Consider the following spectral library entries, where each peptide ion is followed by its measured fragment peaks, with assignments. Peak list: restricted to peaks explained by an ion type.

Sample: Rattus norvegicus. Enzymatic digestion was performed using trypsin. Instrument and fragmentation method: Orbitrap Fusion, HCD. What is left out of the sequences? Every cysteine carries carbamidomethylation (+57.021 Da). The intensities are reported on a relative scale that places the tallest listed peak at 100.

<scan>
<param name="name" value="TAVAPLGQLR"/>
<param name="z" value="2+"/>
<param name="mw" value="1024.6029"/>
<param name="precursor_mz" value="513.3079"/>
<mass_to_charge>143.118 145.097 171.113 173.092 175.119 244.165 272.160 315.204 325.187 342.213 343.196 377.731 473.286 586.370 666.392 683.420 754.456 853.525</mass_to_charge>
<ab>5.5 22.1 5.0 46.2 4.2 11.5 38.9 1.6 2.0 39.3 3.3 7.9 8.4 8.7 2.1 100.0 46.1 26.3</ab>
<ann>"internal AV-CO" "a2" "internal AV" "b2" "y1" "a3" "b3" "a4" "b4-H2O" "y6^2" "b4" "y7^2" "y4" "y5" "y6-NH3" "y6" "y7" "y8"</ann>
</scan>
Conf.: confident

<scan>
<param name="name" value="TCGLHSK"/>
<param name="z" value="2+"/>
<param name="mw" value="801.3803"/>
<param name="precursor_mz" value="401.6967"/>
<mass_to_charge>110.071 129.102 130.086 133.043 147.112 190.064 216.135 218.059 225.099 234.091 234.144 251.150 262.086 308.171 319.105 342.166 342.660 351.173 353.195 371.208 392.691 395.203 484.289 523.302 541.310 569.251 656.281 683.328 684.320 701.339</mass_to_charge>
<ab>21.2 11.0 5.4 3.7 9.0 1.8 3.0 6.1 6.7 14.4 20.3 2.2 20.9 20.5 6.7 11.3 20.4 41.6 7.6 23.7 12.6 10.3 6.5 10.5 100.0 4.1 1.9 5.8 5.3 46.8</ab>
<ann>"H immonium" "y1-H2O" "y1-NH3" "C(cam) immonium" "y1" "internal CG-CO" "y2-H2O" "internal CG" "internal HS" "a2" "y2" "internal LH" "b2" "internal GLH" "b3" "y6-H2O^2" "y6-NH3^2" "y6^2" "y3-H2O" "y3" "prec-H2O^2" "internal GLHS" "y4" "y5-H2O" "y5" "b5" "b6" "y6-H2O" "y6-NH3" "y6"</ann>
</scan>
Conf.: confident